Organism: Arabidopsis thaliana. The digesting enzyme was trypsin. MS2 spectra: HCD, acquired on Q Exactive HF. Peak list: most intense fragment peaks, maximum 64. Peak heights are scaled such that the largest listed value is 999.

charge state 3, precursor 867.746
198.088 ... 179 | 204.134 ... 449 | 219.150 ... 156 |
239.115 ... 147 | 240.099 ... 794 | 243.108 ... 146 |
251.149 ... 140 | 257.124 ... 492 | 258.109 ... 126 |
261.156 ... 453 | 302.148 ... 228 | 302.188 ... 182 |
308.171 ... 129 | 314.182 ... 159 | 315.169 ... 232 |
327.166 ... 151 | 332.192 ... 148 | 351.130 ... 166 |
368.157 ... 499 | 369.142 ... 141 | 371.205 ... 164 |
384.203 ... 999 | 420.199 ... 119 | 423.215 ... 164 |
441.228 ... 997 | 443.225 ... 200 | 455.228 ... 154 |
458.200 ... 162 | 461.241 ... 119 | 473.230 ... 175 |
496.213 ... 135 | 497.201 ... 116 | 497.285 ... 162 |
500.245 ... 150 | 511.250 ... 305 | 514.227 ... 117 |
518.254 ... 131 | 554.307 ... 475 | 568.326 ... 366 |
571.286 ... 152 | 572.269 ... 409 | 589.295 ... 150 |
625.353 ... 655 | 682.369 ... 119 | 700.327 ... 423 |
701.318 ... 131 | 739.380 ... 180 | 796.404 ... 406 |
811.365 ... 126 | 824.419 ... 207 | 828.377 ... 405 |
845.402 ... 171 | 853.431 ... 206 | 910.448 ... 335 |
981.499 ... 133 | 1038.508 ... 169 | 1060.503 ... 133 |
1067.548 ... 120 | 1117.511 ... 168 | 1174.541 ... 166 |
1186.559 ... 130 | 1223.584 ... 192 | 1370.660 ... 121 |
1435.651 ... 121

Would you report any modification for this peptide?
No, nothing to report.

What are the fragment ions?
{"y2": 261.156, "y4": 518.254, "y9": 1117.511, "y10": 1174.541, "y13": 1435.651, "b3": 384.203, "b4": 497.285, "b5": 568.326, "b6": 625.353, "b7": 739.380, "b8": 853.431, "b9": 981.499, "b12": 1223.584, "b13": 1370.660, "y3-H2O": 371.205, "y4-H2O": 500.245, "a2": 219.150, "internal-AGN": 243.108, "internal-QQQE": 514.227}

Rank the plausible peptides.
* VFHLAGNNQQGGFGGSQQQQEQKN | 98%